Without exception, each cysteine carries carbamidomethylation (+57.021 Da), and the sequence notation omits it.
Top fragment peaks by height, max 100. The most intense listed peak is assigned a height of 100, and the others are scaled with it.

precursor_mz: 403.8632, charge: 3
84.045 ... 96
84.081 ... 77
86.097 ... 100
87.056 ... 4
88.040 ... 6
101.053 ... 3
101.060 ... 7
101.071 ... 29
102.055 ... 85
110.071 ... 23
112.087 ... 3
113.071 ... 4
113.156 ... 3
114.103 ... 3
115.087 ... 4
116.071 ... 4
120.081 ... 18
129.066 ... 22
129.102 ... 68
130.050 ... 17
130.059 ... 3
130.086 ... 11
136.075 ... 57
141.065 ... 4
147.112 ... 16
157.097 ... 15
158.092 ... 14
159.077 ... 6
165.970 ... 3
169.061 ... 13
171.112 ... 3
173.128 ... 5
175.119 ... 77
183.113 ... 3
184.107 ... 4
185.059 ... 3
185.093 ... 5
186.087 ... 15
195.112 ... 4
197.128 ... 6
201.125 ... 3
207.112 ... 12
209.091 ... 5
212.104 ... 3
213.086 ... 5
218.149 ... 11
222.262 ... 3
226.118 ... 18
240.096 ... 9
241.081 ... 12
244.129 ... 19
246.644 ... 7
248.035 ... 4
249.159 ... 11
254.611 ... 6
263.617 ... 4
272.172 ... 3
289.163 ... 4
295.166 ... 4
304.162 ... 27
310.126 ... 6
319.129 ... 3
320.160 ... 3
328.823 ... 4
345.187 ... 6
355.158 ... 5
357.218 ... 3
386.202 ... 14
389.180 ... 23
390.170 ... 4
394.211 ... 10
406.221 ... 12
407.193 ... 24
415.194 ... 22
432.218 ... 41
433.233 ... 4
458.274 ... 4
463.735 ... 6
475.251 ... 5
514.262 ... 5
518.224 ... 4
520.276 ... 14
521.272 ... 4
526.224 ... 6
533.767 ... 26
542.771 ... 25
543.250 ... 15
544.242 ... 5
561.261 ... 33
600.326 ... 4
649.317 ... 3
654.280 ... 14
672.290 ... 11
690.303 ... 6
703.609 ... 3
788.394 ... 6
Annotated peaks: y1 +R (175.12) | y2 +E (304.16) | y3 +Q (432.22) | y4 +E (561.26) | y5 +E (690.30) | b2 +DK (244.13) | b3 +Y (407.19) | b4 +L (520.28) | b5 +E (649.32) | y1-17 (158.09) | y3-17 (415.19) | y4-18 (543.25) | y4-17 (544.24) | y5-18 (672.29) | b2-18 (226.12) | b3-18 (389.18) | b3-17 (390.17) | a1 (88.04) | immonium E-18 (84.05) | immonium K-17 (84.08) | immonium L/I (86.10) | immonium Q (101.07) | immonium E (102.06) | immonium R-17 (112.09) | immonium Y (136.08)
Peptide call: DKYLEEQER
Estimated probability: 99%
Modifications: none | Calculated monoisotopic mass: 1208.5673 Da | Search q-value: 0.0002 | Measured neutral mass: 1208.568 Da

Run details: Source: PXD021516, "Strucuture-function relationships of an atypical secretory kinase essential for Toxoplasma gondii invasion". The sample was obtained from Toxoplasma gondii GT1. Proteolysis: trypsin. The peptides were measured on Q Exactive Plus.